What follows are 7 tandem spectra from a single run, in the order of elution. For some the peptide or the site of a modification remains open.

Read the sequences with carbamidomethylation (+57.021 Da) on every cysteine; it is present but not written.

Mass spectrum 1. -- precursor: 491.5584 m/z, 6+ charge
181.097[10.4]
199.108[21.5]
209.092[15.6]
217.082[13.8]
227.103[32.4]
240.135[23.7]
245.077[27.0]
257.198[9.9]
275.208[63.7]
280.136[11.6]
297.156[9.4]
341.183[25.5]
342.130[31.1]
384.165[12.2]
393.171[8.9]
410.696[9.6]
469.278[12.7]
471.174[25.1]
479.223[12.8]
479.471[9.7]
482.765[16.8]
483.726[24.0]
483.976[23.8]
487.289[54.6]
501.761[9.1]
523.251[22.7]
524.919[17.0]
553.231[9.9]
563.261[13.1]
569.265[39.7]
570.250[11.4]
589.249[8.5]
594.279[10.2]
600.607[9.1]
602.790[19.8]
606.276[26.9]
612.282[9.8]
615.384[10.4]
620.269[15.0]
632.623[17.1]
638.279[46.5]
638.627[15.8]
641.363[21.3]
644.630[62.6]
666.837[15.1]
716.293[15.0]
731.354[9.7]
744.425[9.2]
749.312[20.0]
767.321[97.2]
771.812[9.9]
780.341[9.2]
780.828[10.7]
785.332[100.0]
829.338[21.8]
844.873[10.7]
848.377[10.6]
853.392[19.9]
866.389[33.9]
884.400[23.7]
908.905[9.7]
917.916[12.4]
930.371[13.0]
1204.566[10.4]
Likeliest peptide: EGKPEDEVEPEDEEKSDEEEKPDKK (99%)
Order not fixed by the main ion series: E1-E7, D12-E13, S16-D17, P22-D23
Assigned peaks:
181.097[10.4] [n/a]
199.108[21.5] [internal PE-CO]
209.092[15.6] [internal PE-H2O]
217.082[13.8] [internal ED-CO]
227.103[32.4] [internal PE]
240.135[23.7] [n/a]
245.077[27.0] [internal ED]
257.198[9.9] [y(2)-H2O]
275.208[63.7] [y(2)]
280.136[11.6] [n/a]
297.156[9.4] [b(3)-H2O]
341.183[25.5] [internal KPD]
342.130[31.1] [internal PED]
384.165[12.2] [b(7)-H2O++]
393.171[8.9] [b(7)++]
410.696[9.6] [n/a]
469.278[12.7] [y(4)-H2O]
471.174[25.1] [internal PEDE]
479.223[12.8] [n/a]
479.471[9.7] [n/a]
482.765[16.8] [n/a]
483.726[24.0] [n/a]
483.976[23.8] [n/a]
487.289[54.6] [y(4)]
501.761[9.1] [y(8)++]
523.251[22.7] [b(5)-H2O]
524.919[17.0] [n/a]
553.231[9.9] [n/a]
563.261[13.1] [n/a]
569.265[39.7] [y(14)+++]
570.250[11.4] [n/a]
589.249[8.5] [n/a]
594.279[10.2] [y(10)-NH3++]
600.607[9.1] [n/a]
602.790[19.8] [y(10)++]
606.276[26.9] [n/a]
612.282[9.8] [y(15)+++]
615.384[10.4] [y(5)]
620.269[15.0] [b(11)++]
632.623[17.1] [n/a]
638.279[46.5] [b(6)-H2O]
638.627[15.8] [n/a]
641.363[21.3] [n/a]
644.630[62.6] [y(16)+++]
666.837[15.1] [y(11)++]
716.293[15.0] [n/a]
731.354[9.7] [y(12)++]
744.425[9.2] [y(6)]
749.312[20.0] [n/a]
767.321[97.2] [b(7)-H2O]
771.812[9.9] [n/a]
780.341[9.2] [n/a]
780.828[10.7] [n/a]
785.332[100.0] [b(7)]
829.338[21.8] [n/a]
844.873[10.7] [y(14)-NH3++]
848.377[10.6] [n/a]
853.392[19.9] [y(14)++]
866.389[33.9] [b(8)-H2O]
884.400[23.7] [b(8)]
908.905[9.7] [y(15)-H2O++]
917.916[12.4] [y(15)++]
930.371[13.0] [n/a]
1204.566[10.4] [y(10)]

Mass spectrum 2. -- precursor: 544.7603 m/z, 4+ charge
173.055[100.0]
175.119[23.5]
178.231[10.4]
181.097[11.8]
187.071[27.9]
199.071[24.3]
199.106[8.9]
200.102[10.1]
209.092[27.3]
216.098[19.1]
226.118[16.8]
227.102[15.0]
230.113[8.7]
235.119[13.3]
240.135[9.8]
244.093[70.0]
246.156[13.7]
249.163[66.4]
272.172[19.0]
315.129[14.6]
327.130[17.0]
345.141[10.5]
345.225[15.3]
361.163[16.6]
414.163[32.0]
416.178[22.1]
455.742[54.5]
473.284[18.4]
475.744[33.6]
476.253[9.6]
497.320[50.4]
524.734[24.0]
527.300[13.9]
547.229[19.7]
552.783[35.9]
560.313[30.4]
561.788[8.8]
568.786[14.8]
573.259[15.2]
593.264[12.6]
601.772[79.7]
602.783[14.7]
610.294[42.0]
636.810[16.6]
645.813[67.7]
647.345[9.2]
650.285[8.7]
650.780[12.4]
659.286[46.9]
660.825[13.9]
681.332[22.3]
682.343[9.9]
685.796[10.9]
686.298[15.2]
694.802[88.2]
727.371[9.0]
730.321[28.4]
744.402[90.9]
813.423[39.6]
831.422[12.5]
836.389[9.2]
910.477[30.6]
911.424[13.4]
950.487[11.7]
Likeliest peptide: EPGEEADKPSPEPGSGDPKPR (90%)
Order not fixed by the main ion series: E1-P2, G3-K8, P9-S10, P11-E12, G14-D17, P18-K19
Assigned peaks:
173.055[100.0] [n/a]
175.119[23.5] [y(1)]
178.231[10.4] [n/a]
181.097[11.8] [n/a]
187.071[27.9] [n/a]
199.071[24.3] [n/a]
199.106[8.9] [a(2)]
200.102[10.1] [n/a]
209.092[27.3] [b(2)-H2O]
216.098[19.1] [n/a]
226.118[16.8] [n/a]
227.102[15.0] [b(2)]
230.113[8.7] [n/a]
235.119[13.3] [n/a]
240.135[9.8] [n/a]
244.093[70.0] [n/a]
246.156[13.7] [n/a]
249.163[66.4] [y(4)++]
272.172[19.0] [y(2)]
315.129[14.6] [n/a]
327.130[17.0] [n/a]
345.141[10.5] [n/a]
345.225[15.3] [n/a]
361.163[16.6] [n/a]
414.163[32.0] [internal PGSGD]
416.178[22.1] [n/a]
455.742[54.5] [y(9)++]
473.284[18.4] [n/a]
475.744[33.6] [n/a]
476.253[9.6] [n/a]
497.320[50.4] [y(4)]
524.734[24.0] [n/a]
527.300[13.9] [n/a]
547.229[19.7] [n/a]
552.783[35.9] [n/a]
560.313[30.4] [n/a]
561.788[8.8] [n/a]
568.786[14.8] [y(11)++]
573.259[15.2] [n/a]
593.264[12.6] [n/a]
601.772[79.7] [n/a]
602.783[14.7] [n/a]
610.294[42.0] [n/a]
636.810[16.6] [n/a]
645.813[67.7] [n/a]
647.345[9.2] [n/a]
650.285[8.7] [n/a]
650.780[12.4] [n/a]
659.286[46.9] [n/a]
660.825[13.9] [y(13)++]
681.332[22.3] [n/a]
682.343[9.9] [n/a]
685.796[10.9] [n/a]
686.298[15.2] [n/a]
694.802[88.2] [n/a]
727.371[9.0] [n/a]
730.321[28.4] [n/a]
744.402[90.9] [n/a]
813.423[39.6] [y(8)]
831.422[12.5] [n/a]
836.389[9.2] [n/a]
910.477[30.6] [y(9)]
911.424[13.4] [n/a]
950.487[11.7] [n/a]

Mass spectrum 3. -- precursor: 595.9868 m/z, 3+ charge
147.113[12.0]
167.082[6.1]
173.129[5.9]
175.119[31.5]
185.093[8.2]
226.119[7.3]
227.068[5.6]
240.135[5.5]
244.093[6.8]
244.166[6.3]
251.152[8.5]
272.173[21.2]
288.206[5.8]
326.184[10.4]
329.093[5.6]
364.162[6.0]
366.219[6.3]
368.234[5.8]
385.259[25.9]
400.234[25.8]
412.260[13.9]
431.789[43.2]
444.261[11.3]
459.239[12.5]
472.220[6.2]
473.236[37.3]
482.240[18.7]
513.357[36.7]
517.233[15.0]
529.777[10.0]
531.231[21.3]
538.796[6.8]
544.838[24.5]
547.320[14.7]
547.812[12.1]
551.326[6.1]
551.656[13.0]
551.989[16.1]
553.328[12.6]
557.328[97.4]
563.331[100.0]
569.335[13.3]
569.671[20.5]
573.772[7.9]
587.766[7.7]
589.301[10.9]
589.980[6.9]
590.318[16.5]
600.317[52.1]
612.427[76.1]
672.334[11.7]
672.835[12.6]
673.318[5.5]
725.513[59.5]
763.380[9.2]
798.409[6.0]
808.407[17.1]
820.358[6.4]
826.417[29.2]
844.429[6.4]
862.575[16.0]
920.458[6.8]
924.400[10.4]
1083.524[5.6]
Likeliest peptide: RTSVSS[Phospho]PEHLVKPLR (65%) or RTSVS[Phospho]SPEHLVKPLR (30%)
Assigned peaks (first sequence):
147.113[12.0] [n/a]
167.082[6.1] [n/a]
173.129[5.9] [n/a]
175.119[31.5] [y(1)]
185.093[8.2] [n/a]
226.119[7.3] [n/a]
227.068[5.6] [n/a]
240.135[5.5] [n/a]
244.093[6.8] [n/a]
244.166[6.3] [n/a]
251.152[8.5] [internal HL]
272.173[21.2] [n/a]
288.206[5.8] [y(2)]
326.184[10.4] [n/a]
329.093[5.6] [n/a]
364.162[6.0] [internal PEH]
366.219[6.3] [n/a]
368.234[5.8] [y(3)-NH3]
385.259[25.9] [y(3)]
400.234[25.8] [n/a]
412.260[13.9] [n/a]
431.789[43.2] [y(7)++]
444.261[11.3] [b(4)]
459.239[12.5] [n/a]
472.220[6.2] [n/a]
473.236[37.3] [n/a]
482.240[18.7] [b(9)-H3PO4++]
513.357[36.7] [y(4)]
517.233[15.0] [n/a]
529.777[10.0] [n/a]
531.231[21.3] [b(9)++]
538.796[6.8] [n/a]
544.838[24.5] [y(9)++]
547.320[14.7] [n/a]
547.812[12.1] [n/a]
551.326[6.1] [n/a]
551.656[13.0] [n/a]
551.989[16.1] [n/a]
553.328[12.6] [n/a]
557.328[97.4] [n/a]
563.331[100.0] [precursor-H3PO4+++]
569.335[13.3] [n/a]
569.671[20.5] [n/a]
573.772[7.9] [n/a]
587.766[7.7] [b(10)++]
589.301[10.9] [n/a]
589.980[6.9] [precursor-H2O+++]
590.318[16.5] [precursor-NH3+++]
600.317[52.1] [b(6)-H3PO4]
612.427[76.1] [y(5)]
672.334[11.7] [n/a]
672.835[12.6] [n/a]
673.318[5.5] [n/a]
725.513[59.5] [y(6)]
763.380[9.2] [n/a]
798.409[6.0] [n/a]
808.407[17.1] [n/a]
820.358[6.4] [n/a]
826.417[29.2] [b(8)-H3PO4]
844.429[6.4] [n/a]
862.575[16.0] [y(7)]
920.458[6.8] [n/a]
924.400[10.4] [b(8)]
1083.524[5.6] [n/a]

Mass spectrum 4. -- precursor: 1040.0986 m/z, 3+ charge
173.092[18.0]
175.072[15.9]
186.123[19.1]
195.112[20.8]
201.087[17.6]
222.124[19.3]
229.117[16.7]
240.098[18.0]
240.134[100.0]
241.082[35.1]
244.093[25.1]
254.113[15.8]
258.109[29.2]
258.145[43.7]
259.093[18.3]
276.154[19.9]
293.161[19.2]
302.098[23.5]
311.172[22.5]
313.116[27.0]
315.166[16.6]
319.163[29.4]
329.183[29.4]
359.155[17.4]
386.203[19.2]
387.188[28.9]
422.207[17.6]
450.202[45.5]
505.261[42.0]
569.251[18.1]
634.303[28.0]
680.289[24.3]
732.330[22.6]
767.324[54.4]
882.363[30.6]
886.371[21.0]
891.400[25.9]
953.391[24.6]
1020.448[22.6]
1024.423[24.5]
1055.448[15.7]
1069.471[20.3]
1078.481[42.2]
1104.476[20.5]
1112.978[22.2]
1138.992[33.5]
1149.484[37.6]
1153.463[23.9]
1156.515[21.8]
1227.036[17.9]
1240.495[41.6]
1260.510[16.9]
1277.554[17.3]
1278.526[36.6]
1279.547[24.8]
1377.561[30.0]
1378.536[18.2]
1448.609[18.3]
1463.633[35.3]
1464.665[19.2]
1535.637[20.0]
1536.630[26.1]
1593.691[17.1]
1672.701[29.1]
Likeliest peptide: SSSSTTASSS[Phospho]PSTVVHSAHSEAADSTEMGDK (70%) or SSSSTTASS[Phospho]SPSTVVHSAHSEAADSTEMGDK (10%)
Assigned peaks (first sequence):
173.092[18.0] [n/a]
175.072[15.9] [b(2)]
186.123[19.1] [n/a]
195.112[20.8] [n/a]
201.087[17.6] [n/a]
222.124[19.3] [n/a]
229.117[16.7] [n/a]
240.098[18.0] [n/a]
240.134[100.0] [n/a]
241.082[35.1] [n/a]
244.093[25.1] [b(3)-H2O]
254.113[15.8] [n/a]
258.109[29.2] [internal AAD]
258.145[43.7] [n/a]
259.093[18.3] [n/a]
276.154[19.9] [n/a]
293.161[19.2] [n/a]
302.098[23.5] [n/a]
311.172[22.5] [n/a]
313.116[27.0] [n/a]
315.166[16.6] [n/a]
319.163[29.4] [y(3)]
329.183[29.4] [n/a]
359.155[17.4] [internal SEAA]
386.203[19.2] [n/a]
387.188[28.9] [n/a]
422.207[17.6] [n/a]
450.202[45.5] [y(4)]
505.261[42.0] [n/a]
569.251[18.1] [n/a]
634.303[28.0] [n/a]
680.289[24.3] [y(6)]
732.330[22.6] [n/a]
767.324[54.4] [y(7)]
882.363[30.6] [y(8)]
886.371[21.0] [y(17)++]
891.400[25.9] [n/a]
953.391[24.6] [y(9)]
1020.448[22.6] [n/a]
1024.423[24.5] [y(10)]
1055.448[15.7] [n/a]
1069.471[20.3] [y(21)-H2O++]
1078.481[42.2] [y(21)++]
1104.476[20.5] [n/a]
1112.978[22.2] [y(22)-H3PO4++]
1138.992[33.5] [n/a]
1149.484[37.6] [n/a]
1153.463[23.9] [y(11)]
1156.515[21.8] [y(23)-H3PO4++]
1227.036[17.9] [n/a]
1240.495[41.6] [y(12)]
1260.510[16.9] [n/a]
1277.554[17.3] [n/a]
1278.526[36.6] [n/a]
1279.547[24.8] [n/a]
1377.561[30.0] [y(13)]
1378.536[18.2] [n/a]
1448.609[18.3] [y(14)]
1463.633[35.3] [y(29)-H2O++]
1464.665[19.2] [n/a]
1535.637[20.0] [y(15)]
1536.630[26.1] [y(15) iso1]
1593.691[17.1] [n/a]
1672.701[29.1] [y(16)]

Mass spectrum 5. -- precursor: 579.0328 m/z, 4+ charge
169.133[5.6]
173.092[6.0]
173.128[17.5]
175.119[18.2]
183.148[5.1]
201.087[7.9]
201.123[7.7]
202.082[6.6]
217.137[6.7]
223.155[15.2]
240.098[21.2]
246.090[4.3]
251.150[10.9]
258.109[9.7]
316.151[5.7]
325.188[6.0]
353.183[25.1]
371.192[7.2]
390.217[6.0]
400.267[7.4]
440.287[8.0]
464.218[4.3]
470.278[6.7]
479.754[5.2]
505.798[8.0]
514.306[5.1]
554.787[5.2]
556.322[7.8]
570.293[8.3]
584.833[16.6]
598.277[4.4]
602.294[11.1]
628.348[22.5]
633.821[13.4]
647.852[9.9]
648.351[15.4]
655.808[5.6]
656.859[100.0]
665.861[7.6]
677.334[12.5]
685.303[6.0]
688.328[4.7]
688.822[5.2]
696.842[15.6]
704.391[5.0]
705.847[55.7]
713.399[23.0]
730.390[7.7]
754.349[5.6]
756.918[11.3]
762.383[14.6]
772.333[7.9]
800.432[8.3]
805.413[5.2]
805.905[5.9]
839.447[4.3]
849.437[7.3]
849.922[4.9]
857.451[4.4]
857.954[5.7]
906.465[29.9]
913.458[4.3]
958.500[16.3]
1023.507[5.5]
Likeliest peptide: EQLMNSSLGSGTAS[Phospho]LRSNPKR (50%) or EQLMNSSLGSGTASLRS[Phospho]NPKR (45%)
Assigned peaks (first sequence):
169.133[5.6] [n/a]
173.092[6.0] [internal TA]
173.128[17.5] [n/a]
175.119[18.2] [y(1)]
183.148[5.1] [n/a]
201.087[7.9] [n/a]
201.123[7.7] [n/a]
202.082[6.6] [internal NS]
217.137[6.7] [n/a]
223.155[15.2] [n/a]
240.098[21.2] [b(2)-H2O]
246.090[4.3] [internal MN]
251.150[10.9] [n/a]
258.109[9.7] [b(2)]
316.151[5.7] [n/a]
325.188[6.0] [n/a]
353.183[25.1] [b(3)-H2O]
371.192[7.2] [b(3)]
390.217[6.0] [n/a]
400.267[7.4] [y(3)]
440.287[8.0] [n/a]
464.218[4.3] [n/a]
470.278[6.7] [y(8)-H3PO4++]
479.754[5.2] [n/a]
505.798[8.0] [y(9)-H3PO4++]
514.306[5.1] [y(4)]
554.787[5.2] [y(9)++]
556.322[7.8] [y(10)-H3PO4++]
570.293[8.3] [n/a]
584.833[16.6] [y(11)-H3PO4++]
598.277[4.4] [n/a]
602.294[11.1] [n/a]
628.348[22.5] [y(12)-H3PO4++]
633.821[13.4] [y(11)++]
647.852[9.9] [n/a]
648.351[15.4] [n/a]
655.808[5.6] [n/a]
656.859[100.0] [y(13)-H3PO4++]
665.861[7.6] [n/a]
677.334[12.5] [y(12)++]
685.303[6.0] [b(6)-H2O]
688.328[4.7] [n/a]
688.822[5.2] [n/a]
696.842[15.6] [y(13)-H2O++]
704.391[5.0] [n/a]
705.847[55.7] [y(13)++]
713.399[23.0] [y(14)-H3PO4++]
730.390[7.7] [n/a]
754.349[5.6] [n/a]
756.918[11.3] [y(15)-H3PO4++]
762.383[14.6] [y(14)++]
772.333[7.9] [b(7)-H2O]
800.432[8.3] [y(16)-H3PO4++]
805.413[5.2] [n/a]
805.905[5.9] [y(15)++]
839.447[4.3] [n/a]
849.437[7.3] [n/a]
849.922[4.9] [n/a]
857.451[4.4] [y(17)-H3PO4++]
857.954[5.7] [y(17)-H3PO4++ iso1]
906.465[29.9] [n/a]
913.458[4.3] [n/a]
958.500[16.3] [n/a]
1023.507[5.5] [n/a]
Apparently also in the isolation window: TVDLKPDWGK (2+, m/z 579.81): b(2) 201.123, b(3) 316.151, y(5) 602.294, y(6) 730.390, y(8) 958.500

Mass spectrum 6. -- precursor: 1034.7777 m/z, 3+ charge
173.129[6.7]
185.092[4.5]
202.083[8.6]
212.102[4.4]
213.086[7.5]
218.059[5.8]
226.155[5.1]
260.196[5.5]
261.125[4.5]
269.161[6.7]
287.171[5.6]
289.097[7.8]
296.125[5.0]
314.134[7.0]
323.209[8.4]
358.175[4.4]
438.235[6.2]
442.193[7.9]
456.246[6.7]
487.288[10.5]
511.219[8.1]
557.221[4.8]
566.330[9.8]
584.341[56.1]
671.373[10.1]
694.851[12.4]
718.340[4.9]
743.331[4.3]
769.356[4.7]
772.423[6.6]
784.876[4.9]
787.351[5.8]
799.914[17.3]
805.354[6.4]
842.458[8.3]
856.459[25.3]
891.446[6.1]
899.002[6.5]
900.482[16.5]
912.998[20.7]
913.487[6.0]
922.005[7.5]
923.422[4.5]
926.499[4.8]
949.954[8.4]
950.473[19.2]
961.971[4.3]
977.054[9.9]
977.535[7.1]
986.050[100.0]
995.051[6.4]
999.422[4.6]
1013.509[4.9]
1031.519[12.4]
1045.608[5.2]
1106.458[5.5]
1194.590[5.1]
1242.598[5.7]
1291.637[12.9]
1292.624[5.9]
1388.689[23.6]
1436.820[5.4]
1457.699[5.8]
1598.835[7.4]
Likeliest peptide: GGSLGCQTETDPDTQS[Phospho]PPYMGATSPPKDK (85%) or GGSLGCQTETDPDT[Phospho]QSPPYMGATSPPKDK (5%)
Order not fixed by the main ion series: G1-S3, L4-S16, G21-A22, P26-K29
Assigned peaks (first sequence):
173.129[6.7] [n/a]
185.092[4.5] [n/a]
202.083[8.6] [b(3)]
212.102[4.4] [n/a]
213.086[7.5] [n/a]
218.059[5.8] [n/a]
226.155[5.1] [n/a]
260.196[5.5] [n/a]
261.125[4.5] [n/a]
269.161[6.7] [n/a]
287.171[5.6] [n/a]
289.097[7.8] [n/a]
296.125[5.0] [internal TDP-H2O]
314.134[7.0] [internal TDP]
323.209[8.4] [internal PPK]
358.175[4.4] [internal PPY]
438.235[6.2] [internal PPKD]
442.193[7.9] [internal PDTQ]
456.246[6.7] [n/a]
487.288[10.5] [y(4)]
511.219[8.1] [n/a]
557.221[4.8] [n/a]
566.330[9.8] [y(5)-H2O]
584.341[56.1] [y(5)]
671.373[10.1] [y(6)]
694.851[12.4] [y(13)++]
718.340[4.9] [n/a]
743.331[4.3] [n/a]
769.356[4.7] [n/a]
772.423[6.6] [y(7)]
784.876[4.9] [n/a]
787.351[5.8] [n/a]
799.914[17.3] [n/a]
805.354[6.4] [n/a]
842.458[8.3] [n/a]
856.459[25.3] [n/a]
891.446[6.1] [n/a]
899.002[6.5] [n/a]
900.482[16.5] [y(9)]
912.998[20.7] [n/a]
913.487[6.0] [n/a]
922.005[7.5] [n/a]
923.422[4.5] [n/a]
926.499[4.8] [n/a]
949.954[8.4] [y(18)-H3PO4++]
950.473[19.2] [n/a]
961.971[4.3] [n/a]
977.054[9.9] [n/a]
977.535[7.1] [n/a]
986.050[100.0] [n/a]
995.051[6.4] [n/a]
999.422[4.6] [n/a]
1013.509[4.9] [y(10)-H2O]
1031.519[12.4] [y(10)]
1045.608[5.2] [n/a]
1106.458[5.5] [n/a]
1194.590[5.1] [y(11)]
1242.598[5.7] [n/a]
1291.637[12.9] [y(12)]
1292.624[5.9] [n/a]
1388.689[23.6] [y(13)]
1436.820[5.4] [n/a]
1457.699[5.8] [n/a]
1598.835[7.4] [n/a]

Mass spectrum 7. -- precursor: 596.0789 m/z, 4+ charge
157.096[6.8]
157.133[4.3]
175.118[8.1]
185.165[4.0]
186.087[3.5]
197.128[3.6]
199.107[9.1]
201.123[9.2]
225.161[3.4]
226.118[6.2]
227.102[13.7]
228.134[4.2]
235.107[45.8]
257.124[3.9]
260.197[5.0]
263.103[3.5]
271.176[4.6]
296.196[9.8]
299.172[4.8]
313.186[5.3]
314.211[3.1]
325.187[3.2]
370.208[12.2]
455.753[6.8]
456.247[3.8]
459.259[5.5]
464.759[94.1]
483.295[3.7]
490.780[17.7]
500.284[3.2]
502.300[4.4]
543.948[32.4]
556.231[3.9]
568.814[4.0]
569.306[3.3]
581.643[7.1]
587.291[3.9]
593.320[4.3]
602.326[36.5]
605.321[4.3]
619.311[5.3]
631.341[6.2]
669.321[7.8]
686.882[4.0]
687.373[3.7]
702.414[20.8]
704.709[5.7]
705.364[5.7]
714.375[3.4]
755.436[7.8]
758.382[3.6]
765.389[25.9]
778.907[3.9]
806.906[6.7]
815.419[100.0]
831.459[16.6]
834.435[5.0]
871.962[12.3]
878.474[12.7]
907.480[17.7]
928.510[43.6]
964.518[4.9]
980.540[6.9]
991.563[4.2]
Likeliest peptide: GVLGGALAIPCHVHHLRPPHSR (90%)
Order not fixed by the main ion series: G1-V2, G4-L7, P10-C11, H12-V13, H15-R17, P18-S21
Assigned peaks:
157.096[6.8] [b(2)]
157.133[4.3] [n/a]
175.118[8.1] [y(1)]
185.165[4.0] [n/a]
186.087[3.5] [internal GGA]
197.128[3.6] [n/a]
199.107[9.1] [n/a]
201.123[9.2] [n/a]
225.161[3.4] [n/a]
226.118[6.2] [n/a]
227.102[13.7] [n/a]
228.134[4.2] [internal LGG]
235.107[45.8] [n/a]
257.124[3.9] [n/a]
260.197[5.0] [n/a]
263.103[3.5] [n/a]
271.176[4.6] [n/a]
296.196[9.8] [n/a]
299.172[4.8] [internal LGGA]
313.186[5.3] [internal GALA]
314.211[3.1] [n/a]
325.187[3.2] [n/a]
370.208[12.2] [n/a]
455.753[6.8] [n/a]
456.247[3.8] [n/a]
459.259[5.5] [n/a]
464.759[94.1] [n/a]
483.295[3.7] [n/a]
490.780[17.7] [n/a]
500.284[3.2] [y(8)++]
502.300[4.4] [n/a]
543.948[32.4] [y(13)+++]
556.231[3.9] [n/a]
568.814[4.0] [y(9)++]
569.306[3.3] [n/a]
581.643[7.1] [y(14)+++]
587.291[3.9] [n/a]
593.320[4.3] [y(5)]
602.326[36.5] [n/a]
605.321[4.3] [y(15)+++]
619.311[5.3] [n/a]
631.341[6.2] [n/a]
669.321[7.8] [n/a]
686.882[4.0] [y(11)++]
687.373[3.7] [n/a]
702.414[20.8] [n/a]
704.709[5.7] [y(19)+++]
705.364[5.7] [n/a]
714.375[3.4] [n/a]
755.436[7.8] [n/a]
758.382[3.6] [y(12)-NH3++]
765.389[25.9] [n/a]
778.907[3.9] [n/a]
806.906[6.7] [y(13)-NH3++]
815.419[100.0] [y(13)++]
831.459[16.6] [n/a]
834.435[5.0] [n/a]
871.962[12.3] [y(14)++]
878.474[12.7] [n/a]
907.480[17.7] [y(15)++]
928.510[43.6] [n/a]
964.518[4.9] [n/a]
980.540[6.9] [n/a]
991.563[4.2] [n/a]
Apparently also in the isolation window: LSILYPATTGR (2+, m/z 596.34): b(2) 201.123, y(6) 602.326, y(7) 765.389, y(8) 878.474, y(9) 991.563

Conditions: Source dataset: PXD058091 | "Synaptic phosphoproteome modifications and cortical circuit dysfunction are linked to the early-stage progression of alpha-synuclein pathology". Sample origin: Mus musculus. The sample: strain: C57; material: sensorimotor cortex homogenate; treatment: alpha-synuclein preformed fibrils; time: 3 months post-injection; extract: phosphopeptide enrichment (PolyMAC). Peptides were produced with trypsin as the protease. Data were collected with HCD fragmentation on Orbitrap Fusion Lumos.